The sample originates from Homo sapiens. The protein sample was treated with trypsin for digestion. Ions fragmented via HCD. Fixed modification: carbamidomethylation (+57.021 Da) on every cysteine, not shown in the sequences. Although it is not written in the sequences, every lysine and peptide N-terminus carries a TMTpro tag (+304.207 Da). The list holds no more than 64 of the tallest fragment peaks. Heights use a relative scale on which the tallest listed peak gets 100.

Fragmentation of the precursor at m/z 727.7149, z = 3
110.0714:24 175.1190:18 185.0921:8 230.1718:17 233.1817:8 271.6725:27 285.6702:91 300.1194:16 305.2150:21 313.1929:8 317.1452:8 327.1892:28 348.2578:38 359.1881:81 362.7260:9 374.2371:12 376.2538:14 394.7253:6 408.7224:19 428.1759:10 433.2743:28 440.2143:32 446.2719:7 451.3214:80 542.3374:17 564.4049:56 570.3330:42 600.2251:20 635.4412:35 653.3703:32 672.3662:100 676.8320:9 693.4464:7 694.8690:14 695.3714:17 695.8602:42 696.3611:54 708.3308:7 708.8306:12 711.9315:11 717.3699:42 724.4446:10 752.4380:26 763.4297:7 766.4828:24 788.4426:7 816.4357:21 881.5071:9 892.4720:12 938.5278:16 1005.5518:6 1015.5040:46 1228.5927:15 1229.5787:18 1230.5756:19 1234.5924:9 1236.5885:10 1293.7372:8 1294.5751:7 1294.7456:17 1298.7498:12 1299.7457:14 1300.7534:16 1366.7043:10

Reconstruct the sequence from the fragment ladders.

The precursor, m/z 727.7149 with charge state 3+, has neutral mass 2180.123 Da.

y series, C-terminal residue first, counted from water plus a proton (19.018):
y1 451.3214: +432.3036 = K(+304.21)
y2 564.4049: +113.0835 = L/I
y3 635.4412: +71.0363 = A
y4 766.4828: +131.0416 = M
y5 881.5071: +115.0243 = D
y6 938.5278: +57.0207 = G
From: last y ion; to: whole peptide (MH+); difference: 1242.60 = an unassigned stretch

b series (read from the N-terminus; start 1.007, a proton):
b1 376.2538: +375.2465 = A with the terminal +304.21
b2 433.2743: +57.0205 = G
b3 570.3330: +137.0587 = H
b4 717.3699: +147.0369 = M(+15.99)
b5 816.4357: +99.0658 = V

Across the two ladders, b 816.4357 to the complement of y 938.5278: 427.17 = an unassigned stretch

The steps fix AGHM[Oxidation]V[427.17 Da]GDMALK, where a mass stands for residues that they leave open. I and L are not distinguished.

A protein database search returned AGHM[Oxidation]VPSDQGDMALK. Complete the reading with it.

Gap 427.17 -> PSDQ (427.170)
Whole peptide: calculated 2180.122 Da, measured 2180.123.

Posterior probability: 99%
Annotation:
| m/z | ion |
|---|---|
| 110.07 | immonium H |
| 185.09 | internal-PS |
| 285.67 | b3 2+ |
| 300.12 | internal-PSD |
| 305.22 | cleaved tag |
| 348.26 | a1 |
| 359.19 | b4 2+ |
| 376.25 | b1 |
| 408.72 | b5 2+ |
| 428.18 | internal-PSDQ |
| 433.27 | b2 |
| 451.32 | y1 |
| 542.34 | a3 |
| 564.40 | y2 |
| 570.33 | b3 |
| 600.23 | internal-PSDQGD |
| 635.44 | y3 |
| 653.37 | b4-CH4SO |
| 708.33 | b11 2+ |
| 708.83 | b11 2+ M+1 |
| 717.37 | b4 |
| 752.44 | b5-CH4SO |
| 766.48 | y4 |
| 788.44 | a5 |
| 816.44 | b5 |
| 881.51 | y5 |
| 938.53 | y6 |